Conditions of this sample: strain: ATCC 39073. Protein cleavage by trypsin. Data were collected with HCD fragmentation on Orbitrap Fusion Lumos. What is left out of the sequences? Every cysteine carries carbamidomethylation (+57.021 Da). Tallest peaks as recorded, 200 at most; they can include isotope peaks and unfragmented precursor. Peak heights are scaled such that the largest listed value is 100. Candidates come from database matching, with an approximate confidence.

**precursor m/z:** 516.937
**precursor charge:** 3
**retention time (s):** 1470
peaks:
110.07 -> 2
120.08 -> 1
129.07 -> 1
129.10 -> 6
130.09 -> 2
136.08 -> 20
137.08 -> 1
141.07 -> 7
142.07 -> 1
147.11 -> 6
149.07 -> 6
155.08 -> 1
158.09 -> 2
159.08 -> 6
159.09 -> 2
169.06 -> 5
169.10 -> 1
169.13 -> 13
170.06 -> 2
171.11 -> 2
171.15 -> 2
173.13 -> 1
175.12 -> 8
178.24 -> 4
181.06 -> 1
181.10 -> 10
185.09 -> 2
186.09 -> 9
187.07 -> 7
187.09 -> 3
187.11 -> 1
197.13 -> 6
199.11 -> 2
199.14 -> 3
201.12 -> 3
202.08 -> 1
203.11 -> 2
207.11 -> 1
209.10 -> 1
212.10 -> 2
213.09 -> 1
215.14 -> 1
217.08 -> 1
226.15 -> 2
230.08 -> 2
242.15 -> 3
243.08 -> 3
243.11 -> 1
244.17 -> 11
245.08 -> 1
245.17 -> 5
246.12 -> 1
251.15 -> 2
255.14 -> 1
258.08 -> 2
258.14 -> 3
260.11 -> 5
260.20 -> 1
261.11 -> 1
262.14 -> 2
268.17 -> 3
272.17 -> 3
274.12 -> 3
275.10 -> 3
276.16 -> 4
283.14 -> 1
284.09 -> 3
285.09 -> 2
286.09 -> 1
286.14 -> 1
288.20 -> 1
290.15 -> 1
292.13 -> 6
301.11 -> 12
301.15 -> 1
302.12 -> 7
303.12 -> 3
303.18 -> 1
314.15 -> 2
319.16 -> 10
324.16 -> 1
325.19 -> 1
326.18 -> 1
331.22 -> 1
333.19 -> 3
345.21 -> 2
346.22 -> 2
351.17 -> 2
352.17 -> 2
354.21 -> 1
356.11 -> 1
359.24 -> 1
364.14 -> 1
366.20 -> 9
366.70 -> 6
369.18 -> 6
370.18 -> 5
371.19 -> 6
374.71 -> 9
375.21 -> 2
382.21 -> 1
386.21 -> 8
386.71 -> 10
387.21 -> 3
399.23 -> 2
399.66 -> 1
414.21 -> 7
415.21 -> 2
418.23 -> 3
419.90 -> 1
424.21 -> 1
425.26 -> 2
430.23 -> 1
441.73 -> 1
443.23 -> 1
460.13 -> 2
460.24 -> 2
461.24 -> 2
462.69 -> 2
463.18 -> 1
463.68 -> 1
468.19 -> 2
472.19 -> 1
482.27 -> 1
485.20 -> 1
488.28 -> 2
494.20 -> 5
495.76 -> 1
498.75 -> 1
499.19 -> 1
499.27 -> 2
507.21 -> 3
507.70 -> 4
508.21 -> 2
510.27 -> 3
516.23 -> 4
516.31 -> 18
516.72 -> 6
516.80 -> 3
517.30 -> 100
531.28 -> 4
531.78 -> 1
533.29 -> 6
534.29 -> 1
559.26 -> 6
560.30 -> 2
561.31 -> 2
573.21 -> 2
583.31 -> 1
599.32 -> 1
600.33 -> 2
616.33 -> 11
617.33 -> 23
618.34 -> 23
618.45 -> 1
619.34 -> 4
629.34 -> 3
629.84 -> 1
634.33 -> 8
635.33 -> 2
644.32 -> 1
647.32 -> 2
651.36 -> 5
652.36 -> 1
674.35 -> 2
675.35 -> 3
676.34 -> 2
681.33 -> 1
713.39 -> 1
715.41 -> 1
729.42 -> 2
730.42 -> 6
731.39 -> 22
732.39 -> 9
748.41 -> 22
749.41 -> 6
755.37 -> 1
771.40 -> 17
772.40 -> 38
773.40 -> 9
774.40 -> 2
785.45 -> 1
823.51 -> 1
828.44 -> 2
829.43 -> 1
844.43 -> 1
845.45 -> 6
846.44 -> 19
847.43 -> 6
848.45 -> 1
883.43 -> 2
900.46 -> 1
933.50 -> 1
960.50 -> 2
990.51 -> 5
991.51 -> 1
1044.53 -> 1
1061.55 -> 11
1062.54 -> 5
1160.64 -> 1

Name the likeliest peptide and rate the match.
YQPVAGGQPPEHLR [near certain, 99%]

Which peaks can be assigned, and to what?
110.07: immonium H | 136.08: immonium Y | 137.08: immonium Y iso1 | 158.09: y1-NH3+ | 175.12: y1+ | 186.09: AGG internal | 187.09: AGG internal iso1 | 243.11: GGQ internal | 268.17: PVA internal | 274.12: b2-H2O+ | 275.10: b2-NH3+ | 283.14: GQP internal | 288.20: y2+ | 292.13: b2+ | 314.15: AGGQ internal | 325.19: QPV internal | 326.18: y5++ | 366.20: y6-NH3++ | 366.70: y6-NH3++ iso1 | 374.71: y6++ | 375.21: y6++ iso1 | 382.21: PVAGG internal | 419.90: y12+++ | 425.26: y3+ | 430.23: y7-NH3++ | 495.76: y9++ | 510.27: PVAGGQ internal | 531.28: y10++ | 531.78: y10++ iso1 | 629.34: y12++ | 629.84: y12++ iso1 | 634.33: y5-NH3+ | 635.33: y5-NH3+ iso1 | 651.36: y5+ | 652.36: y5+ iso1 | 748.41: y6+ | 749.41: y6+ iso1 | 933.50: y8+ | 990.51: y9+ | 991.51: y9+ iso1 | 1044.53: y10-NH3+ | 1061.55: y10+